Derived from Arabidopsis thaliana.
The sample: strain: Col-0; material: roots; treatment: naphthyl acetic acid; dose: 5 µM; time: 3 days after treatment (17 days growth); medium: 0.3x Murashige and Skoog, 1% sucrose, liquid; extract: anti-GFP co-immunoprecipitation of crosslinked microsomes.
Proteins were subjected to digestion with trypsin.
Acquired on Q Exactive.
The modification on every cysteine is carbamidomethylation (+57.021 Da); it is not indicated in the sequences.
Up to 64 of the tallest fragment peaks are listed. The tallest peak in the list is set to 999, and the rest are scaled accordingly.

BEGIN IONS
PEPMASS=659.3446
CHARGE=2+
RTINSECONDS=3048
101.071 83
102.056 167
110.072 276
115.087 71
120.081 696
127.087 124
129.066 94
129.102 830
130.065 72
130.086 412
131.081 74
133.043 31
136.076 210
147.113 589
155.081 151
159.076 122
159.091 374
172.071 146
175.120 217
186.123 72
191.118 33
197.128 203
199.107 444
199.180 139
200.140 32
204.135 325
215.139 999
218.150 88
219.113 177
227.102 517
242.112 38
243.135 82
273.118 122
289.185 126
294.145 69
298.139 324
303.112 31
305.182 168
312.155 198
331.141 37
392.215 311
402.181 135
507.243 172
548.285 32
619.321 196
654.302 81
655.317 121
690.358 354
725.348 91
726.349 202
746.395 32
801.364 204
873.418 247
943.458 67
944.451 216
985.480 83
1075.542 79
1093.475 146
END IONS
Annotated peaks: y1 147.113; y2 218.150; y3 289.185; y5 548.285; y6 619.321; y7 690.358; y11 1075.542; b2 243.135; y1-18 129.102; y1-17 130.086; y2-18 200.140; b3-18 312.155; a1 102.056; a2 215.139; internal-SAN 273.118; internal-AAC 303.112; internal-ACV 331.141; internal-AACV 402.181; Imm-C(cam) 133.043
Assignment: EISANIAACVAAK
ID confidence: high
Modifications: only the fixed ones
Calculated monoisotopic mass: 1316.6758 Da
Intensity explained: 39%
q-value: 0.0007
Source protein: NADP-dependent malic enzyme 2 (NADP-ME2, Q9LYG3)
Position in protein: 543-555